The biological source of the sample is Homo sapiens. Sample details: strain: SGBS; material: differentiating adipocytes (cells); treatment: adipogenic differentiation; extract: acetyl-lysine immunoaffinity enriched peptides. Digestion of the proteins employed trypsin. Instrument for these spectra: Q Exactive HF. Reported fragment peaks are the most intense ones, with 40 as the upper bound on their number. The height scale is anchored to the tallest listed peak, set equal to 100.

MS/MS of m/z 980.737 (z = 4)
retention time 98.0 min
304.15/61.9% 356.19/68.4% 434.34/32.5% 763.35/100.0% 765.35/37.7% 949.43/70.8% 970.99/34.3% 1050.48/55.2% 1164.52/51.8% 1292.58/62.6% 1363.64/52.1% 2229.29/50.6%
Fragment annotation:
| m/z | ion |
|---|---|
| 763.35 | y7+ |
| 949.43 | y8+ +W |
| 1050.48 | y9+ +T |
| 1164.52 | y10+ +N |
| 1292.58 | y11+ +Q |
| 356.19 | b4+ |
Sequence: AGQVVTIWAAGAGATHSPPTDLVWK(+42.01)AQNTWGC(+57.02)GNSLR
Certainty: 60%
Neutral mass: 3918.919 Da